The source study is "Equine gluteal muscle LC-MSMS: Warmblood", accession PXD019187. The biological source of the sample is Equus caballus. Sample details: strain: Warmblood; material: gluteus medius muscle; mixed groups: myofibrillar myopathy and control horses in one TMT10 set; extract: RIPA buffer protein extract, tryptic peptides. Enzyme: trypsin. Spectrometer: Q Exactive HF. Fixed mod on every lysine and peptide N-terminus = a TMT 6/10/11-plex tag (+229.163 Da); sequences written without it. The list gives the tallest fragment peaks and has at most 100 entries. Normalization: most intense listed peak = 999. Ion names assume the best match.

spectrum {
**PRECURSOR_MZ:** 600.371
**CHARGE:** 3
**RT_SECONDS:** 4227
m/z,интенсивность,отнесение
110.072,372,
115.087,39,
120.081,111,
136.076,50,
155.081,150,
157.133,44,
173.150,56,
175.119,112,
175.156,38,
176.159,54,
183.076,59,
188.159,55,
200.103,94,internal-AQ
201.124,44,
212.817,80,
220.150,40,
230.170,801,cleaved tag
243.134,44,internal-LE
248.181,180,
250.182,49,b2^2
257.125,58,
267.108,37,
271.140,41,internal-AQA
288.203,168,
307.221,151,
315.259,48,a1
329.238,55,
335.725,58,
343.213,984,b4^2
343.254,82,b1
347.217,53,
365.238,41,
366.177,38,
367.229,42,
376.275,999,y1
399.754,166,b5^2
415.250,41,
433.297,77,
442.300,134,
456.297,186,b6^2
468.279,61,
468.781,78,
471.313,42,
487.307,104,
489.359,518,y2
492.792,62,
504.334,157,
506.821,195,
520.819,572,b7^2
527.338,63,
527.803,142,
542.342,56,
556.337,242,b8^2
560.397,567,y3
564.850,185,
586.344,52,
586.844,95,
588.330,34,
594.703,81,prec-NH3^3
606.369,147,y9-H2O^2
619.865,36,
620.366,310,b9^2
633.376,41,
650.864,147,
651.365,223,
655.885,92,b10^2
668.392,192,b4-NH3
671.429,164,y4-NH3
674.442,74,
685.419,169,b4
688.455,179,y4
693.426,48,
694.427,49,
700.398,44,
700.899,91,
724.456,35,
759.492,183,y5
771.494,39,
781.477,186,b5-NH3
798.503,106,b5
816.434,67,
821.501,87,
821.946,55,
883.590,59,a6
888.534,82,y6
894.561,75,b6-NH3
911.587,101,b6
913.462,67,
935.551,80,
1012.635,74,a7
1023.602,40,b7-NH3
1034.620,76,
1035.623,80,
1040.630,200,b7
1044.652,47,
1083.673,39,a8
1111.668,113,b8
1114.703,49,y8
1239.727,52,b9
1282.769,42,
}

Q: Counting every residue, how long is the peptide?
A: Length: 12 residues.

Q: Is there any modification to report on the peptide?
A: None to report.

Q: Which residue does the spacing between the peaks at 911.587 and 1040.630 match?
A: Gap of 129.043 observed, consistent with residue mass 129.043 for glutamate (E).

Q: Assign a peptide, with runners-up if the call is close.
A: LRADLLEAQALK
Chance of being right: 99%
Alternatives: nothing close

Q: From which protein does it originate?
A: Malonyl-CoA decarboxylase, mitochondrial (MLYCD, F6UPW1), residues 159 to 170.

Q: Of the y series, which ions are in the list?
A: y1, y2, y3, y4, y5, y6 and y8.

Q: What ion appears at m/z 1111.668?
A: m/z 1111.668: b8, the first 8 residues (LRADLLEA), charge 1+.

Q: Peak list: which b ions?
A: b1, b2, b4, b5, b6, b7, b8, b9 and b10.